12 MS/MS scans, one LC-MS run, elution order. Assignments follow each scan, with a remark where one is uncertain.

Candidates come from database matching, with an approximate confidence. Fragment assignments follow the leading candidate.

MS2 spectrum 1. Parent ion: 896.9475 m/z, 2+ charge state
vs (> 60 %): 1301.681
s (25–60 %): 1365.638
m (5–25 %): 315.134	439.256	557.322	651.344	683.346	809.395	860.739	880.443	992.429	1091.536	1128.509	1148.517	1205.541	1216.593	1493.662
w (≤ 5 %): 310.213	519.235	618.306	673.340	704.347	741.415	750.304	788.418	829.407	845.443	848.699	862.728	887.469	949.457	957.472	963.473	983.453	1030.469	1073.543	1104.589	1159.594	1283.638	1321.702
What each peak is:
y11-CH4SO: 1301.681
y4: 557.322
y9-CH4SO: 1091.536
y7: 880.443
y11^2: 683.346
b3: 315.134
y11-CH4SO^2: 651.344
y6: 809.395
Proposed sequence: GEQIPIQM(ox)AHDWPVR, strong, 90%
Probable co-eluting peptide: LWQC(cam)GGVLEC(cam)APC(cam)SR/2 at m/z 896.90, with y4 519.235, y6 750.304, y8 992.429, y10 1148.517, y11 1205.541

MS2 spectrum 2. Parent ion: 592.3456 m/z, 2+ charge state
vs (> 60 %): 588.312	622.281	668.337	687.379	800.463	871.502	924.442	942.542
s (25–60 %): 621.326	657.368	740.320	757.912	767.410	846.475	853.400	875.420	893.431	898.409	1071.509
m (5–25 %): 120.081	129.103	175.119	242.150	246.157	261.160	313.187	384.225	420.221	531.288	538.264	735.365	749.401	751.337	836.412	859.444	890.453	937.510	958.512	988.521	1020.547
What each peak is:
y10: 942.542
y8: 800.463
y7: 687.379
y6: 588.312
y9: 871.502
y2: 246.157
b3: 242.150
y1: 175.119
b5: 384.225
b4: 313.187
y5: 531.288
Proposed sequence: AAVAALVGVADAR, very strong, 99%
Probable co-eluting peptide: LRPGEDVLGTLSDSGTR/3 at m/z 591.64, with y4 420.221, y6 622.281, b6 668.337, y7 735.365, b7 767.410, y8 836.412, y9 893.431, b9 937.510

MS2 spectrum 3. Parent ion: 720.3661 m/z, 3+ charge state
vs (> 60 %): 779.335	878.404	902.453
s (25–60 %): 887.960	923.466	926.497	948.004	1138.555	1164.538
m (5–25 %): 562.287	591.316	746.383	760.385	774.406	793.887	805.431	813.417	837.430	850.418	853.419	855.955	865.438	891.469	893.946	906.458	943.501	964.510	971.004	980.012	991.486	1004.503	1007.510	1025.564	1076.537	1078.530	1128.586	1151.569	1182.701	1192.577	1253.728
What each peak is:
y16^2: 902.453
y7: 779.335
y8: 878.404
y10: 1138.555
y9: 991.486
b9-NH3: 1004.503
y16-NH3^2: 893.946
b10-NH3: 1151.569
y18-NH3^2: 1007.510
b7-H2O: 746.383
y5: 562.287
Proposed sequence: QNLPPVDKEFIVGC(cam)TQEGK, strong, 90%

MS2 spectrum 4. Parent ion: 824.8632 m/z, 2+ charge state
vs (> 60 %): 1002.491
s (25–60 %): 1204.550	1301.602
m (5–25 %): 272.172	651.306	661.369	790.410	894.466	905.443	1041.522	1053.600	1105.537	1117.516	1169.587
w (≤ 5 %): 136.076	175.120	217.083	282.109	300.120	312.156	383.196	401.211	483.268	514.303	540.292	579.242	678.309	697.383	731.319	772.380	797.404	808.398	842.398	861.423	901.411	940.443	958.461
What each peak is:
y8: 1002.491
y11: 1301.602
y10: 1204.550
y9: 1117.516
y6: 790.410
y5: 661.369
y2: 272.172
y7: 905.443
y11^2: 651.306
internal PSD: 300.120
y3: 401.211
y4: 514.303
internal PSD-H2O: 282.109
b2: 217.083
y1: 175.120
Proposed sequence: DTMPSDPDEFLEPR, very strong, 99%

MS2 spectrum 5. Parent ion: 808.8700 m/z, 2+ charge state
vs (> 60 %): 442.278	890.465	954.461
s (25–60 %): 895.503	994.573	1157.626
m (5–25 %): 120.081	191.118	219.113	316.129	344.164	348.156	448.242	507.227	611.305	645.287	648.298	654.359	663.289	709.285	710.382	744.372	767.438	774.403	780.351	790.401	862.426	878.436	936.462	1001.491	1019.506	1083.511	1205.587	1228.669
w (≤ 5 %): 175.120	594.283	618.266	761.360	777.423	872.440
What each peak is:
y8-CH4SO: 890.465
y8: 954.461
y9: 1083.511
y10-CH4SO: 1205.587
y5: 611.305
internal PM(ox)VYSD: 709.285
y9-CH4SO: 1019.506
b3: 348.156
b2: 219.113
y6: 710.382
internal PM(ox)VY: 507.227
y8-H2O: 936.462
a2: 191.118
y4: 448.242
internal PM(ox)V: 344.164
immonium F: 120.081
y5-NH3: 594.283
Proposed sequence: FAEWEPM(ox)VYSDVK, very strong, 99%
Probable co-eluting peptide: TTGEAYVQLPDPGLR/2 at m/z 808.92, with y1 175.120, y4 442.278, y6 654.359, y8 895.503, y9 994.573, y11 1228.669

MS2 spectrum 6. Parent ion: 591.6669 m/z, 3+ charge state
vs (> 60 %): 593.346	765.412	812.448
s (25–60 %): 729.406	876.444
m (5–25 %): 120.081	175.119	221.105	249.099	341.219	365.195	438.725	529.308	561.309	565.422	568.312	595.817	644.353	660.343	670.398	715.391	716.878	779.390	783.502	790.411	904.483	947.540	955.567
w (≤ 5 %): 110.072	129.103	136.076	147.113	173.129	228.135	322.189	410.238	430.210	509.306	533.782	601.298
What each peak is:
y7-CH4SO: 812.448
y7: 876.444
y7^2: 438.725
y6: 779.390
y6-CH4SO: 715.391
y1: 175.119
y5-CH4SO: 644.353
a2: 173.129
y7-NH3^2: 430.210
b6-H2O: 509.306
b5-H2O: 410.238
Proposed sequence: TVGAVVLSAVPAM(ox)LC(cam)LR, strong, 90%

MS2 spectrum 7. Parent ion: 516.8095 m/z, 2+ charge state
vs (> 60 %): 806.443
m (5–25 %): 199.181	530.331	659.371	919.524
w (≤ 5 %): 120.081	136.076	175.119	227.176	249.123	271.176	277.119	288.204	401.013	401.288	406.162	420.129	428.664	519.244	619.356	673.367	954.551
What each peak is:
y6: 806.443
y5: 659.371
y4: 530.331
a2: 199.181
y7: 919.524
y1: 175.119
internal FEE: 406.162
immonium F: 120.081
y3: 401.288
internal IFEE: 519.244
y2: 288.204
internal FE: 277.119
y2-NH3: 271.176
b2: 227.176
internal FE-CO: 249.123
Proposed sequence: LIFEELLR, very strong, 99%

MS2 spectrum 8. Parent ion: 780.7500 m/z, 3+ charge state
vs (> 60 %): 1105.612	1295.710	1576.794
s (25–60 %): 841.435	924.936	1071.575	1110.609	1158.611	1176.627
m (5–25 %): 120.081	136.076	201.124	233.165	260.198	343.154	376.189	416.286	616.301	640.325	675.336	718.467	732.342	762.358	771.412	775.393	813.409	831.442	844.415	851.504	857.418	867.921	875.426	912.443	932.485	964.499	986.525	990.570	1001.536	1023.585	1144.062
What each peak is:
y12: 1295.710
y10: 1110.609
y9: 1023.585
b8-H2O: 857.418
y7: 851.504
b8: 875.426
b7: 762.358
Proposed sequence: LC(cam)SLSNSLAVGQSTAAELILHR, strong, 90%

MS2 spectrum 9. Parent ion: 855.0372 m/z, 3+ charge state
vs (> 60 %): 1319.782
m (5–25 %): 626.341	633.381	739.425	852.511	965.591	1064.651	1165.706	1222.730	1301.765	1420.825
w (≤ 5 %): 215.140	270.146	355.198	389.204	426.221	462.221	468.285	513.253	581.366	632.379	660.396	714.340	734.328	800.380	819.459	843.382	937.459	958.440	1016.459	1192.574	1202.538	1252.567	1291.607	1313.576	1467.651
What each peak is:
y9: 1202.538
y8: 1016.459
y11: 1467.651
y10-NH3: 1313.576
y15^2: 958.440
y4: 462.221
y11^2: 734.328
Proposed sequence: SGDEC(cam)VVAFMHQWYLDYGEEK, strong, 90%

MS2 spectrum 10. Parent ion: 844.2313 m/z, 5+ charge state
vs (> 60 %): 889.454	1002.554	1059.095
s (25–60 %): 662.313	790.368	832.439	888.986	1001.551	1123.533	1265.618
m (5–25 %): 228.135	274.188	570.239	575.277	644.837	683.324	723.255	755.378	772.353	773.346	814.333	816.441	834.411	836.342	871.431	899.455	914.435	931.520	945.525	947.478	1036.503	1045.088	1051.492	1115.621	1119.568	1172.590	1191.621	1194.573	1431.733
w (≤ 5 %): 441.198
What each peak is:
b19^2: 1059.095
b18^2: 1002.554
y8: 889.454
y7: 790.368
y6: 662.313
y10: 1123.533
y12: 1265.618
y11: 1194.573
y9: 1036.503
internal PM(ox)GC(cam)NF: 723.255
y7-NH3: 773.346
b2: 228.135
y2: 274.188
y5: 575.277
y7-H2O: 772.353
y8-H2O: 871.431
Proposed sequence: VQLPVIGEKDKHDILNFGIPM(ox)GC(cam)NFIAASFVQSADDVR, strong, 90%

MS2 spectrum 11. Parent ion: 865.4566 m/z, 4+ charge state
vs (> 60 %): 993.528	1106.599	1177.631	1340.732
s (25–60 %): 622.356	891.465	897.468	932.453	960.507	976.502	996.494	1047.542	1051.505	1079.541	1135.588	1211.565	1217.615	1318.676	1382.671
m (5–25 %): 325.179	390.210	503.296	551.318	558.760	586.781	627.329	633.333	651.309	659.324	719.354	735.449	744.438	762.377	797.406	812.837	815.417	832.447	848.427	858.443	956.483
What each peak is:
y11: 1177.631
y9: 993.528
y10: 1106.599
y9-NH3: 976.502
y6: 622.356
y5: 551.318
y7: 735.449
Proposed sequence: VVYDSQPITVISHGIGC(cam)PGTSIAIEELAYLGAK, weak, 60%
Probable co-eluting peptide: GTLMELGISPIVTSGM(ox)VM(ox)QLLAGSR/3 at m/z 865.12, with y4 390.210, y5 503.296, y7 744.438, y8 891.465, y13 1382.671

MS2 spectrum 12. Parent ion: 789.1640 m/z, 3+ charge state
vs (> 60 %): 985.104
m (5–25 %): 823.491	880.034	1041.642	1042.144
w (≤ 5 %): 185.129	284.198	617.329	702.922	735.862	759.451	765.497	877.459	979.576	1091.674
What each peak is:
y18^2: 985.104
y15^2: 823.491
y16^2: 880.034
y19^2 iso1: 1042.144
y19^2: 1041.642
y7: 765.497
y13^2: 702.922
b3: 284.198
b2: 185.129
Proposed sequence: ALVLPLLQLALSRPDVVVVPPR, strong, 90%

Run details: Organisms in this study: Homo sapiens and Toxoplasma gondii RH. The study tests whether the transcription factors AP2XII-1 and AP2XI-2 repress merozoite genes in Toxoplasma tachyzoites. Human fibroblasts were infected with an RH strain in which both factors carry auxin-inducible degrons. The cells were treated with indole-3-acetic acid for 24, 32 or 48 h or mock-treated, and whole-proteome changes were measured in three biological replicates per condition. Protease: trypsin. MS instrument: Q Exactive HF.